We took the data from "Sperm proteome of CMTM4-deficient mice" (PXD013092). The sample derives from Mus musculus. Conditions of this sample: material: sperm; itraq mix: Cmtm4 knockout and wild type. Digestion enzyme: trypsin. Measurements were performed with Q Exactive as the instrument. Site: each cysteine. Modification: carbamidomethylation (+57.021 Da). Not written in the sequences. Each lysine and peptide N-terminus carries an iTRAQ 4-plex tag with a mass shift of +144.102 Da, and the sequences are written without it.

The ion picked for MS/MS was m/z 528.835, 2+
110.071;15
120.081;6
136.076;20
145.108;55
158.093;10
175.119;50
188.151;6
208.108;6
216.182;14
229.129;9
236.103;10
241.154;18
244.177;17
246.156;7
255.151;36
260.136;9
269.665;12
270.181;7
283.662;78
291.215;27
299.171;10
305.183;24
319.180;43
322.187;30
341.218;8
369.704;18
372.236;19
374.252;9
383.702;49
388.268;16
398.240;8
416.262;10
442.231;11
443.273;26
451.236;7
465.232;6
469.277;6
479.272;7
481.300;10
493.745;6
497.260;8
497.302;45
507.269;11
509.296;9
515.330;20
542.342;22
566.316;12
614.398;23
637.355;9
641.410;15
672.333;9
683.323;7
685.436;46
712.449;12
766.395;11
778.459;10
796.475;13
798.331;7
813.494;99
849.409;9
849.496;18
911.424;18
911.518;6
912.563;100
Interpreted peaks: y1 +R 175.119, y2 +A 246.156, y4 +AV 416.262, y5 +V 515.330, y6 +V 614.398, y7 +A 685.436, y8 +Q 813.494, b1 +V 244.177, b2 +Q 372.236, b3 +A 443.273, b4 +V 542.342, b5 +V 641.410, b6 +A 712.449, y1-NH3 158.093, y2-NH3 229.129, y8-NH3 796.475, a1 216.182, internal AVV 270.181, internal QAV 299.171, internal AVVA 341.218, internal QAVV 398.240, whole tag 145.108
Call: VQAVVAVAR (99%)
Theoretical neutral mass: 1055.6573 Da
Intensity explained: 39%
Cleavages seen: 8 of 8
From protein: Spectrin beta chain, non-erythrocytic 1 (Sptbn1, Q62261)
Taxon: Mus musculus
Observed mass: 1055.655 Da